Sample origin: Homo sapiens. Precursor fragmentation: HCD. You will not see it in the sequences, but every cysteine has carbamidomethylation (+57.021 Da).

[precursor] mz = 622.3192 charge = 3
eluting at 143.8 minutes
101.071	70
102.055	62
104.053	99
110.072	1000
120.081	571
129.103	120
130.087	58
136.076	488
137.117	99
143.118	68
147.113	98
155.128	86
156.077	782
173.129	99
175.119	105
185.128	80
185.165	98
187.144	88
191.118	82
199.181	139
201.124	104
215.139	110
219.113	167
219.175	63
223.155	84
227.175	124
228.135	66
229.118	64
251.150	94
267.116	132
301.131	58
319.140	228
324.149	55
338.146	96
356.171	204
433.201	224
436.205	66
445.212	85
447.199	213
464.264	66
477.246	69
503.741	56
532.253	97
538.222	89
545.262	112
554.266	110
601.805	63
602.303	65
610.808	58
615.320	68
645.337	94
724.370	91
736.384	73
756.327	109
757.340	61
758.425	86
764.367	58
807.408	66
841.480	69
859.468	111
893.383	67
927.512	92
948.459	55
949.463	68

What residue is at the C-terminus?
H (histidine).

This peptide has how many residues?
Length: 16 residues.

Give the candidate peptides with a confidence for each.
FAHIDGDHLTLLNVYH
Estimated confidence: 99%

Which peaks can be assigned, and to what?
156.077 (y(1)), 319.140 (y(2)), 532.253 (y(4)), 645.337 (y(5)), 758.425 (y(6)), 859.468 (y(7)), 219.113 (b(2)), 356.171 (b(3)), 756.327 (b(7)), 893.383 (b(8)), 447.199 (b(8)^2), 503.741 (b(9)^2), 554.266 (b(10)^2), 610.808 (b(11)^2), 724.370 (b(13)^2), 301.131 (y(2)-H2O), 545.262 (b(10)-H2O^2), 601.805 (b(11)-H2O^2), 191.118 (a(2)), 187.144 (int(LT-CO)), 199.181 (int(LL-CO)), 201.124 (int(ID-CO)), 215.139 (int(LT)), 223.155 (int(HI-CO)), 227.175 (int(LL)), 228.135 (int(LN)), 229.118 (int(ID)), 251.150 (int(HI)), 110.072 (imm. H), 120.081 (imm. F), 136.076 (imm. Y), 602.303 (b(11)-H2O^2 M+1)